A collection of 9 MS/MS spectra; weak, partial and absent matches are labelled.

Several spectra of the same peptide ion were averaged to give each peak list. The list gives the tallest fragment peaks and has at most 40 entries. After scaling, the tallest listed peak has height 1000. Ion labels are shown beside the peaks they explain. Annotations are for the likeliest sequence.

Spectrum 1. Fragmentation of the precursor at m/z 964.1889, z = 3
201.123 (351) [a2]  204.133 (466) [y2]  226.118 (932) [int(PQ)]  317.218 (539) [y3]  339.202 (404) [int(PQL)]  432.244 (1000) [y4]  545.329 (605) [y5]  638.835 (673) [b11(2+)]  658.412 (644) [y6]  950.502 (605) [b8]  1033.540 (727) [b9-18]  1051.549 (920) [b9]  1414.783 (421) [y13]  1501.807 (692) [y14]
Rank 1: VEDVRHTITPQLSTEDNALLLIDLGK, very likely, 90%
Molecular formula: C126H212N34O43; Species: Escherichia coli

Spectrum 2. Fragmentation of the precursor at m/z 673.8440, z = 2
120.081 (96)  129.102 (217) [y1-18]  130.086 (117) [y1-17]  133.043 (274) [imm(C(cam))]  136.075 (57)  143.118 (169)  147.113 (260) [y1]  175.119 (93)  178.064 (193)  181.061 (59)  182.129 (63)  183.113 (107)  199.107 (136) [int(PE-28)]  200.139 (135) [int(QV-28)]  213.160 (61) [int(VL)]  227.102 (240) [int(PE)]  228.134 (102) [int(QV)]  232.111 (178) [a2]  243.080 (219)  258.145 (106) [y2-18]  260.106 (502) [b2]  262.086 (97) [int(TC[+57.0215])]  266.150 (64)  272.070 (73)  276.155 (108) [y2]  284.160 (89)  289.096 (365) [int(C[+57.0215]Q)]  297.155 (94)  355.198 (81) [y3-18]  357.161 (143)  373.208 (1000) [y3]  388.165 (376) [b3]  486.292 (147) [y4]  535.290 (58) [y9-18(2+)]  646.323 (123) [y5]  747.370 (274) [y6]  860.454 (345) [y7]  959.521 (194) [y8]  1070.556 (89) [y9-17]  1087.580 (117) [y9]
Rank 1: VC[+57.0215]QVLTC[+57.0215]LPEK, near certain, 99%
Molecular formula: C57H99N15O18S2

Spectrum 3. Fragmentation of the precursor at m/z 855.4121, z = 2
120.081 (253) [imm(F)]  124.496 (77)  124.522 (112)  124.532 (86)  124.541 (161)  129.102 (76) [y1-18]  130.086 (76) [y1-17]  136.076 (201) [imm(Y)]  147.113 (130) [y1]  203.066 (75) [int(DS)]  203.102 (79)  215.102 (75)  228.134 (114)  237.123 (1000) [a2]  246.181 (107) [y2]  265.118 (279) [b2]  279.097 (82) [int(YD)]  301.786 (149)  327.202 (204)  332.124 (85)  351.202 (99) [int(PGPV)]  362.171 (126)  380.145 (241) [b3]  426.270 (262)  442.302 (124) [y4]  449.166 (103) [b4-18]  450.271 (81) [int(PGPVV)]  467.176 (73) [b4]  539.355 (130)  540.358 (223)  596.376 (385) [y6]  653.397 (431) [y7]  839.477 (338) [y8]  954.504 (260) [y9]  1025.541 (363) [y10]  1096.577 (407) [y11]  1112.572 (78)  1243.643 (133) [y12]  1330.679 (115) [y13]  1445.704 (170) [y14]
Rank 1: TYDSFAADWGPGPVVK, near certain, 99%
Molecular formula: C80H112N18O24; Species: Escherichia coli

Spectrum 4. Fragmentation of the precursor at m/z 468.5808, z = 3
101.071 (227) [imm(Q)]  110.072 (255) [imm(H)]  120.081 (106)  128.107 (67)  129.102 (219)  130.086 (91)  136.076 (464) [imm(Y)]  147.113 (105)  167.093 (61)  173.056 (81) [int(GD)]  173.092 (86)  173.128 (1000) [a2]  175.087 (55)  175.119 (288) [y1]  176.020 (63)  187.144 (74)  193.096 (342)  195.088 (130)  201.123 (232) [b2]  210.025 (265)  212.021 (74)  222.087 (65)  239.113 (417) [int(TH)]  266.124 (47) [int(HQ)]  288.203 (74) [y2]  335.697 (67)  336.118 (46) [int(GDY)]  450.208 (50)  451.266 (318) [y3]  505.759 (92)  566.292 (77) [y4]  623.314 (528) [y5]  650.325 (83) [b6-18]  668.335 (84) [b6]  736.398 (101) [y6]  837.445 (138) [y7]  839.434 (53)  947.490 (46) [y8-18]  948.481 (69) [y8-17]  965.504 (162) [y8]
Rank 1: TVTHQTLGDYIR, near certain, 99%
Molecular formula: C61H98N18O20; Species: Escherichia coli

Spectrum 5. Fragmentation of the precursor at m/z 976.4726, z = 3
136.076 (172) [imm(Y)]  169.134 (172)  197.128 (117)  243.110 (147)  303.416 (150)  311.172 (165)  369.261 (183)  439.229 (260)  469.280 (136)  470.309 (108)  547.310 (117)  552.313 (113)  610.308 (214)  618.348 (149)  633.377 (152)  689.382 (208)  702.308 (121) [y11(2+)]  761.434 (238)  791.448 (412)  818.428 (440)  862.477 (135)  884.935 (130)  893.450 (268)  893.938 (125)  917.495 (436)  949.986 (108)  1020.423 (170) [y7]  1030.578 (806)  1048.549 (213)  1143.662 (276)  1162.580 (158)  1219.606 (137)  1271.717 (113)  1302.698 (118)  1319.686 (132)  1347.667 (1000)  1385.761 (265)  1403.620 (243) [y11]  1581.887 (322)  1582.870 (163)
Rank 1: VEGKQEYTSLLYIPSQAPWDM[+15.9949]WNR, toss-up, 60%

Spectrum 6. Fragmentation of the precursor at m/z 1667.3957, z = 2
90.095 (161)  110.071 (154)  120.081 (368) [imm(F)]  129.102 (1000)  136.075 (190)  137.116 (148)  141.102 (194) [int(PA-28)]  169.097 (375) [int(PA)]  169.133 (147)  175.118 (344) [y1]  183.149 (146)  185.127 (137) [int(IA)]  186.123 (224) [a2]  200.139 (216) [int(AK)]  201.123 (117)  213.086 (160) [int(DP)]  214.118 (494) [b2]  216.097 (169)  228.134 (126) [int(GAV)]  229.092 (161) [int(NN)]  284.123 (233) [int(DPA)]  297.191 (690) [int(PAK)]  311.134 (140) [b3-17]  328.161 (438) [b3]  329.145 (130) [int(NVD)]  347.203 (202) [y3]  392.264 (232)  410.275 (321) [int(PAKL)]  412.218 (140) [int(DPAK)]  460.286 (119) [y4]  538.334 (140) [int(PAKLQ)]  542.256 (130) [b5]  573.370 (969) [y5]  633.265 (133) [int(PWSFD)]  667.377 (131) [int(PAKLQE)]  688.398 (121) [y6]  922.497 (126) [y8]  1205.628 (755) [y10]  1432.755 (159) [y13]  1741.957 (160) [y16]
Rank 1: VNNVDPAKLQESSPLPVLGAVPWSFDLIATR, very likely, 90%
Molecular formula: C152H241N39O45; Species: Escherichia coli

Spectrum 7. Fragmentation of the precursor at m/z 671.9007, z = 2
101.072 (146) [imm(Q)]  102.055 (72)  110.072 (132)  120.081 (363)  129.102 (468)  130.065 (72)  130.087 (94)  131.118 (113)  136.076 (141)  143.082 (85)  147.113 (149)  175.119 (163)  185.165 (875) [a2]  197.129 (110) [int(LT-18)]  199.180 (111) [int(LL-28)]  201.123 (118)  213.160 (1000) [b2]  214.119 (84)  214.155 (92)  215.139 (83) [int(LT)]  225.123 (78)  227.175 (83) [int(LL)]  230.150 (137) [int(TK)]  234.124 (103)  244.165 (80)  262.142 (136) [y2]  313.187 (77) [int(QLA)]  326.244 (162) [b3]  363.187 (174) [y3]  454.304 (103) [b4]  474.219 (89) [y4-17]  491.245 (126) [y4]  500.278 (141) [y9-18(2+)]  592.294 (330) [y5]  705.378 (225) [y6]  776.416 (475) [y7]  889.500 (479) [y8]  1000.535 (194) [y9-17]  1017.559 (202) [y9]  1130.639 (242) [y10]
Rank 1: VLLQLALTQTKD, near certain, 99%
Molecular formula: C60H107N15O19; Species: Escherichia coli

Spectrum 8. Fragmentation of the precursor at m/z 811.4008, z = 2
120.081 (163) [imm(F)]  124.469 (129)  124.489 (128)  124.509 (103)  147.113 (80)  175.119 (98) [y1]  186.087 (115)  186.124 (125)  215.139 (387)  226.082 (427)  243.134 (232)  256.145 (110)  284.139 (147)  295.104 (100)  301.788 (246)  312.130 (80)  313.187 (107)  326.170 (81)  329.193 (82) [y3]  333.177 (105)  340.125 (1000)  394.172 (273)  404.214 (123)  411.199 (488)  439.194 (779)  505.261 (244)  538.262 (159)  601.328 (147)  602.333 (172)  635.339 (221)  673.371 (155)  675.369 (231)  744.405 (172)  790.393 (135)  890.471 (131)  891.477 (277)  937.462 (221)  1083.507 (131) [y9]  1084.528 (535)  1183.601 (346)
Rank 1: VGVPWFQMGYQPGR, toss-up, 60%

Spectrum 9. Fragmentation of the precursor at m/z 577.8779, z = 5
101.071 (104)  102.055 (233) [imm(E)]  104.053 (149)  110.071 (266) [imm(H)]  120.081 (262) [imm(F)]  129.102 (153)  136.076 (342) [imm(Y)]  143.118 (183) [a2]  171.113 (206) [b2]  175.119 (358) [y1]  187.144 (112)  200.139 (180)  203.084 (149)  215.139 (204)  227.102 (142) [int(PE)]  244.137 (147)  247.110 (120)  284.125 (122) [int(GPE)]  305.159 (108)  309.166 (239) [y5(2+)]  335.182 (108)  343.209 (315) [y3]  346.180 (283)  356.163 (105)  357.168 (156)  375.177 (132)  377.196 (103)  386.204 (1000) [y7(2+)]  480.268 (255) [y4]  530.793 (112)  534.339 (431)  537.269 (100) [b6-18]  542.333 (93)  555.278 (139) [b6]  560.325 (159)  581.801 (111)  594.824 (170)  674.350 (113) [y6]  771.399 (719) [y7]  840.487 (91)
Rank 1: VATGPEIEDDYHNFDALNIPGHHPAR, very likely, 90%
Molecular formula: C127H185N37O41; Species: Escherichia coli

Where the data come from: Taxon: Escherichia coli. Fragmentation by HCD.